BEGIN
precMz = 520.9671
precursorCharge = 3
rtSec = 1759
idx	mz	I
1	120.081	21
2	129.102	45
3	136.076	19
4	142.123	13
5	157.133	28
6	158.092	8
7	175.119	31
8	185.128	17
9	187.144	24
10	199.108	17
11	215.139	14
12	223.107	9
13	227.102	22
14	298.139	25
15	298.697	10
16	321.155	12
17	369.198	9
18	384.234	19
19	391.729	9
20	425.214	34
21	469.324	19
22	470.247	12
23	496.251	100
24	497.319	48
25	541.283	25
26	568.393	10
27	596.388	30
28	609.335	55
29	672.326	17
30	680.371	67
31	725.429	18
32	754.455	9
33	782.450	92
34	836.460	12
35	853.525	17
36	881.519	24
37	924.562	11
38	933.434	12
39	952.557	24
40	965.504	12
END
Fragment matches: y1 (175.119) | y3 (425.214) | y4 (496.251) | y5 (609.335) | y6 (680.371) | y8 (836.460) | y9 (965.504) | b3 (384.234) | b4 (497.319) | b5 (596.388) | b5²⁺ (298.697) | b6 (725.429) | b7 (782.450) | b7²⁺ (391.729) | b8 (881.519) | b9 (952.557) | y1-NH3 (158.092) | y2-NH3 (321.155) | b2-NH3²⁺ (120.081) | a4 (469.324) | a5 (568.393) | a7 (754.455) | a8 (853.525) | a9 (924.562) | internal AL-CO (157.133) | internal AL (185.128) | Y immonium (136.076)
Best match: RVQLVEGVALASYR (99%)
Calculated monoisotopic mass: 1559.8784 Da
Share of listed intensity explained: 76%
Protein match: Elongation factor Ts (tsf, B6EK56)
Species: Aliivibrio salmonicida
Precursor neutral mass: 1559.879 Da
Likely interfering peptide: ITPEAINFMATHGR, charge 3, m/z 519.93; its peaks: b2 (215.139) | y3 (369.198) | y4 (470.247) | y5 (541.283) | y6 (672.326) | y8 (933.434)

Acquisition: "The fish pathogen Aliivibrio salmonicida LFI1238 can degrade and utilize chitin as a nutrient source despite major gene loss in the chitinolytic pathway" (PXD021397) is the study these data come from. Taxonomy: Aliivibrio salmonicida LFI1238. Recorded for this sample: strain: LFI1238; medium: minimal medium with 1% beta-chitin as sole carbon source; time: mid-exponential phase. Protease for the digest: trypsin. Peptides were fragmented with HCD and the spectra were recorded on Q Exactive.